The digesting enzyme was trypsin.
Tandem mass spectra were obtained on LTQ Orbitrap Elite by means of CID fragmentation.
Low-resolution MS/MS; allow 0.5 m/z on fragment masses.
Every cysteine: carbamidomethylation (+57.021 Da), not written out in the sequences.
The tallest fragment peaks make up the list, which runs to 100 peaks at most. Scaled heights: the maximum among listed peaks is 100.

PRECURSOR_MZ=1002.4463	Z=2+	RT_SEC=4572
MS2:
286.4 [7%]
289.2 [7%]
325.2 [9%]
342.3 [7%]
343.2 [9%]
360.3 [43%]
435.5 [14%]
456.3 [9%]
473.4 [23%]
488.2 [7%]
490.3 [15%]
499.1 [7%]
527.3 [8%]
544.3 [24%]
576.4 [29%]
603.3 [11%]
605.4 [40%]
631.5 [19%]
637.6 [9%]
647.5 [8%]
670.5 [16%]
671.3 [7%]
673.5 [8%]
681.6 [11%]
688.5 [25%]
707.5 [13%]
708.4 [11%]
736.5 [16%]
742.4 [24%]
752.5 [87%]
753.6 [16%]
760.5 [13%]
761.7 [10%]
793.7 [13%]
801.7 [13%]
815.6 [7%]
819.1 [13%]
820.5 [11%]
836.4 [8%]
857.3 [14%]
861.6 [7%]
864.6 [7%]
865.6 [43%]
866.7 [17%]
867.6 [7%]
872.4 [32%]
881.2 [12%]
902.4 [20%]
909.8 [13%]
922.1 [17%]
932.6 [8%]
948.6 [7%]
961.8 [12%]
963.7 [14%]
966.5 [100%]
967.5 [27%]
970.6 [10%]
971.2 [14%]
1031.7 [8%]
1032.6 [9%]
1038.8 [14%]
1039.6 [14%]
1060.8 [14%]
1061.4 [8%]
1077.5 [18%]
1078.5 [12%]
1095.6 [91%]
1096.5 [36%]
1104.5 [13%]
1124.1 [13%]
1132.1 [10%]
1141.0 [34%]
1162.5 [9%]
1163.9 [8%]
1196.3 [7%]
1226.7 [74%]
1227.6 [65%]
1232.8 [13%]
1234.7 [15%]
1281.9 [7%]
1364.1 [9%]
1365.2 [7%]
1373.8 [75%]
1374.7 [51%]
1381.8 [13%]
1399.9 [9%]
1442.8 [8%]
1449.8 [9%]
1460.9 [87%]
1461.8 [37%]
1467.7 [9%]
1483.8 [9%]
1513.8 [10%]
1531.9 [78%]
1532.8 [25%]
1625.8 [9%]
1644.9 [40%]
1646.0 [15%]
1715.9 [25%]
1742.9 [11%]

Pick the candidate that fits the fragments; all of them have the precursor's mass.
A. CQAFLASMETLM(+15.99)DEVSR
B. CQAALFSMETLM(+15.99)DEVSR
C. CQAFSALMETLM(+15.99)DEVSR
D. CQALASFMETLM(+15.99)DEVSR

The answer is D. The b and y ions that match come to 16 for A, 18 for B, 17 for C and 22 for D.

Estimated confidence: almost certain, 99%
Ion assignments:
  289.2 b2
  342.3 b3-H2O
  343.2 b3-NH3
  360.3 b3
  456.3 b4-NH3
  473.4 b4
  490.3 y4
  527.3 b5-NH3
  544.3 b5
  605.4 y5
  631.5 b6
  752.5 y6
  753.6 y6 isotope
  760.5 b7-H2O
  865.6 y7
  866.7 y7 isotope
  948.6 y8-H2O
  966.5 y8
  967.5 y8 isotope
  1095.6 y9
  1096.5 y9 isotope
  1226.7 y10
  1227.6 y10 isotope
  1234.7 b11-H2O
  1373.8 y11
  1374.7 y11 isotope
  1381.8 b12-H2O
  1399.9 b12
  1442.8 y12-H2O
  1460.9 y12
  1461.8 y12 isotope
  1513.8 y13-H2O
  1531.9 y13
  1532.8 y13 isotope
  1625.8 b14-H2O
  1644.9 y14
  1646.0 y14 isotope
  1715.9 y15
  1742.9 b15